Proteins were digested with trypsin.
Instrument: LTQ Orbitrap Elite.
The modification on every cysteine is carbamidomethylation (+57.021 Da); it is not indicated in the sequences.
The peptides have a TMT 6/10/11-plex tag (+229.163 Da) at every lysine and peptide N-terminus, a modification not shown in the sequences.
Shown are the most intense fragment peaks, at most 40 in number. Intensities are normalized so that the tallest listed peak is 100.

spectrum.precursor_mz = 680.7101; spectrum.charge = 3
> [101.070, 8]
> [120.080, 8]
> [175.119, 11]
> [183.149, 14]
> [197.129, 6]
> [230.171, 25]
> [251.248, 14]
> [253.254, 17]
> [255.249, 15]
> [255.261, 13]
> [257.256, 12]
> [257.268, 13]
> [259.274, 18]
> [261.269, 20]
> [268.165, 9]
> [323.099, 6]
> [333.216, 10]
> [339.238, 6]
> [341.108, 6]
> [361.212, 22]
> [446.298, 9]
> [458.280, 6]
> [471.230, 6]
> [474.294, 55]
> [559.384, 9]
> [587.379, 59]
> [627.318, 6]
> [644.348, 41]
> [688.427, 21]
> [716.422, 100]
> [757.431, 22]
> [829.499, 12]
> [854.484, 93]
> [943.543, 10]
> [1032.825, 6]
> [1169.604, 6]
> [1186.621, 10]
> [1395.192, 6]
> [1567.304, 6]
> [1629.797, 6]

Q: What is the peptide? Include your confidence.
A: MLLEINQDPLGVQGQR (99%)

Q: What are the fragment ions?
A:
imm(Q): 101.070
y1: 175.119
tag ion: 230.171
internal PLG: 268.165
a1: 333.216
b1: 361.212
a2: 446.298
y4-NH3: 471.230
b2: 474.294
a3: 559.384
b3: 587.379
y6-NH3: 627.318
y6: 644.348
a4: 688.427
b4: 716.422
y7: 757.431
b5: 829.499
y8: 854.484
b6: 943.543
b8-NH3: 1169.604

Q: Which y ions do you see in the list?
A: y1, y6, y7 and y8.

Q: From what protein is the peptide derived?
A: Alpha-N-acetylgalactosaminidase (MGAL_10B086417, A0A8B6CJB2), residues 32 to 47.

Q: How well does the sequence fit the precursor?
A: Calculation gives m/z 680.7085, hence an error of +2.4 ppm.